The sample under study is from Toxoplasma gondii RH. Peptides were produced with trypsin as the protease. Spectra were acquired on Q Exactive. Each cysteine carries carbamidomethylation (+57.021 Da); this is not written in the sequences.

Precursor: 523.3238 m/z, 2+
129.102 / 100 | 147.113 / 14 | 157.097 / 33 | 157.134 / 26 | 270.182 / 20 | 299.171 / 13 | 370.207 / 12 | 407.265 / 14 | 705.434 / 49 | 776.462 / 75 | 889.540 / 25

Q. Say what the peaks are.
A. a2+ (129.102), y1+ (147.113), b2+ (157.097), b3+ (270.182), int ANL (299.171), int IAAN (370.207), y3+ (407.265), y6+ (705.434), y7+ (776.462), y8+ (889.540)

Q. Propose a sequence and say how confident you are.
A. GVIAANLFLK, 99%

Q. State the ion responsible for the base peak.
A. At m/z 129.102 the ion is a2+, which denotes the first 2 residues (GV), charge 1+, minus CO.

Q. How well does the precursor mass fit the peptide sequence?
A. Expected m/z 523.3239; deviation -0.1 ppm.

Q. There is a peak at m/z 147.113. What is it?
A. m/z 147.113 is y1+: the last residue (K), charge 1+.

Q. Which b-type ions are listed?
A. b2 and b3.